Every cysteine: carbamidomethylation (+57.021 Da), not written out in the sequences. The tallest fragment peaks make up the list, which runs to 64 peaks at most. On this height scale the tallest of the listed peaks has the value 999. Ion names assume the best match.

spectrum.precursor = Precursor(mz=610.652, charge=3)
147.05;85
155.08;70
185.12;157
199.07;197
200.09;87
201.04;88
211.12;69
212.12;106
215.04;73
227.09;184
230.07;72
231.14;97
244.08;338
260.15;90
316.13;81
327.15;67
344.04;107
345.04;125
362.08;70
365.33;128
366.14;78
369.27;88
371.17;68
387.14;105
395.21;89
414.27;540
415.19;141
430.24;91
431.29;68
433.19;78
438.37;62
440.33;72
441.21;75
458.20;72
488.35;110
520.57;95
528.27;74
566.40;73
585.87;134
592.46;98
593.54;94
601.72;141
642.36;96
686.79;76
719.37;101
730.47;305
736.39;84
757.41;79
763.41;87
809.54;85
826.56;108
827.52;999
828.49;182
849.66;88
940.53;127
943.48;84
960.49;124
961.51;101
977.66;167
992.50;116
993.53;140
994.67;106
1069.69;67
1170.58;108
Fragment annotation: y1 (185.12), y3 (395.21), y6 (730.47), y7 (827.52), y7++ (414.27), y8 (940.53), y9 (1069.69), y10 (1170.58), y10++ (585.87), y12++ (686.79), b3 (230.07), b4 (345.04), b5 (458.20), y7-H2O (809.54), b3-H2O (212.12), b4-H2O (327.15), b5-H2O (440.33), a5 (430.24), b7-H2O or y11-H2O++ (642.36), y7 isotope (828.49)
Interpretation: AASDIAMTELPPTHPIR[+10.0083]
Confidence: secure, 99%
Backbone bonds with an ion: 10 of 16 | Neutral mass: 1828.934 Da | Order not shown by the fragments: A1-S3, A6-M7, P12-H14, P15-I16

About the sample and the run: This one is from Homo sapiens. Sample details: strain: HEK293 Flp-In T-REx; material: whole cell lysate; medium: SILAC DMEM high glucose with 10% dialyzed FBS; time: 72 h after siRNA transfection; silac mix: TRABD siRNA versus non-targeting siRNA. Proteolysis was carried out with trypsin. Precursors were fragmented using HCD; instrument: Orbitrap Ascend. Fragments were measured at unit resolution, so match them within 0.5 m/z.